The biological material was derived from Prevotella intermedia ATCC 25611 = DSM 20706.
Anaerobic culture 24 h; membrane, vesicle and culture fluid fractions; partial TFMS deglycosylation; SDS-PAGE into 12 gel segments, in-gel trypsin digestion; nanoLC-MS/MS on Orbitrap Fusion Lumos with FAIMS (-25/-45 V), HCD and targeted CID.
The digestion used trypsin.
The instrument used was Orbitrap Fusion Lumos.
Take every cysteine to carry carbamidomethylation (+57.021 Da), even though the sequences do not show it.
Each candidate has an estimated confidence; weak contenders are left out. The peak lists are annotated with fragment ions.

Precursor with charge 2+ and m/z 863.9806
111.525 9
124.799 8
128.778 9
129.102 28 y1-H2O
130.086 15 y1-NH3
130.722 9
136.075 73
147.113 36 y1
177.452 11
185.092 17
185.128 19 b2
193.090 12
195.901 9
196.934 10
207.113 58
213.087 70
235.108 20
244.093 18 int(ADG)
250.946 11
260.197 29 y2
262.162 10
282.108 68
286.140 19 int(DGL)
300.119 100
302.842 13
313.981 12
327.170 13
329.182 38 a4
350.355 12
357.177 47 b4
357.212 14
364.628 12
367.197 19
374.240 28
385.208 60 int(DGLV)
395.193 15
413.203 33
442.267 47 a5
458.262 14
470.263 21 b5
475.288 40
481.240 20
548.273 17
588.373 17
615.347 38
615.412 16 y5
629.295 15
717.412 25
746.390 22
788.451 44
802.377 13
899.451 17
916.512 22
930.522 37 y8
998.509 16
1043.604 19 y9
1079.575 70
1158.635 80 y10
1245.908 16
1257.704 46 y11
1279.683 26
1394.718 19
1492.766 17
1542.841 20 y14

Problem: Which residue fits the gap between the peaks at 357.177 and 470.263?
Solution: Peak-to-peak difference 113.086; matches leucine or isoleucine (L/I), residue mass 113.084.

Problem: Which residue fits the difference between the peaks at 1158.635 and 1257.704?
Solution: For a gap of 99.069, the match is valine (V), with residue mass 99.068.

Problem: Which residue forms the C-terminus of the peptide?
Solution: K (lysine).

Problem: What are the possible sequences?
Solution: IADGLVDLDEANKILK (99%)